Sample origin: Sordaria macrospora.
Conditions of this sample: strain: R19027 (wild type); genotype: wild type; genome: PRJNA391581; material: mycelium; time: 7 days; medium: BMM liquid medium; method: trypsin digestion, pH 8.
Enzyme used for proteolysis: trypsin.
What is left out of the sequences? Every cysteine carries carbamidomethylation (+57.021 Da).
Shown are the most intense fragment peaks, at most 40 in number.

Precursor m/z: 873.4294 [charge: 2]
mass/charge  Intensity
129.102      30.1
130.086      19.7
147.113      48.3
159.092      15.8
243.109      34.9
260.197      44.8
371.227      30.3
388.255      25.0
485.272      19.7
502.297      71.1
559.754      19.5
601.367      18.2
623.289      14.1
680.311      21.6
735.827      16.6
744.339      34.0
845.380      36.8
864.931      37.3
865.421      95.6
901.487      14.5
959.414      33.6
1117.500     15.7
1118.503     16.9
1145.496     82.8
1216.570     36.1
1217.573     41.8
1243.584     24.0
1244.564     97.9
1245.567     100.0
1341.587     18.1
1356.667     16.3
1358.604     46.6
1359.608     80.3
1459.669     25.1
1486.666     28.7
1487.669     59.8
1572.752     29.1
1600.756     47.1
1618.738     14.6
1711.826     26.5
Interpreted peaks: y1 at 147.11; y2 at 260.20; y3 at 388.26; y4 at 502.30; y5 at 601.37; y7 at 901.49; b8 at 845.38; b9 at 959.41; b10 at 1145.50; b11 at 1244.56; b12 at 1358.60; b13 at 1486.67; y1-18 at 129.10; y1-17 at 130.09; y3-17 at 371.23; y4-17 at 485.27; b12-17 at 1341.59; a10 at 1117.50; a11 at 1216.57; int NQ at 243.11; immonium W at 159.09; a10 iso1 at 1118.50; a11 iso1 at 1217.57; b11 iso1 at 1245.57
Top hit: ASNTAERDNWVNQLK (98%)
Modifications: none
Elemental formula: C73H116N24O26
Calculated mass: 1744.8493 Da
Backbone bonds with an ion: 7 of 14
Protein's organism: Sordaria macrospora
Order taken from the database: A1-D8